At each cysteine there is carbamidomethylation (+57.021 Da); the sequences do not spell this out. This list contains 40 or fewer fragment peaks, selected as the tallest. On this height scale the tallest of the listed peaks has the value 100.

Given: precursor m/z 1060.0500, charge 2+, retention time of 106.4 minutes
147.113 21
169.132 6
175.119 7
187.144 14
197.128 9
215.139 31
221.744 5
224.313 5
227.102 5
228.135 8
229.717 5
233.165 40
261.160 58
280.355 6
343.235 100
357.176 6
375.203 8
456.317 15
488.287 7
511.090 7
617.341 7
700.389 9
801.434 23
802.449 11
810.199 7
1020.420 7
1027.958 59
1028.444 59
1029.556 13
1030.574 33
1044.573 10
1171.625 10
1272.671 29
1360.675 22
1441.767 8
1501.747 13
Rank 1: LFLNETQTQEITEDIPVK picked at isotope +1 (very likely)
Theoretical neutral mass: 2117.0892 Da; Intensity explained: 57%; From protein: Isoleucine--tRNA ligase, cytoplasmic (IARS1, P41252); Neutral mass: 2118.085 Da (M+1 peak)
Assignments:
147.113 21 y1+
169.132 6 ?
175.119 7 ?
187.144 14 int. IT-CO
197.128 9 int. PV
215.139 31 int. IT
221.744 5 ?
224.313 5 ?
227.102 5 ?
228.135 8 int. LN
229.717 5 ?
233.165 40 a2+
261.160 58 b2+
280.355 6 ?
343.235 100 y3+
357.176 6 int. LNE
375.203 8 int. FLN
456.317 15 y4+
488.287 7 b4+
511.090 7 ?
617.341 7 ?
700.389 9 y6+
801.434 23 y7+
802.449 11 ?
810.199 7 ?
1020.420 7 ?
1027.958 59 ?
1028.444 59 ?
1029.556 13 ?
1030.574 33 ?
1044.573 10 ?
1171.625 10 y10+
1272.671 29 y11+
1360.675 22 ?
1441.767 8 ?
1501.747 13 ?

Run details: The sample is from Homo sapiens. Sample conditions: material: erythroid cells differentiated from umbilical cord blood; fraction: SCX fraction 4; method: label-free, Q Exactive. Proteins were proteolysed with trypsin. The spectra were recorded with HCD fragmentation.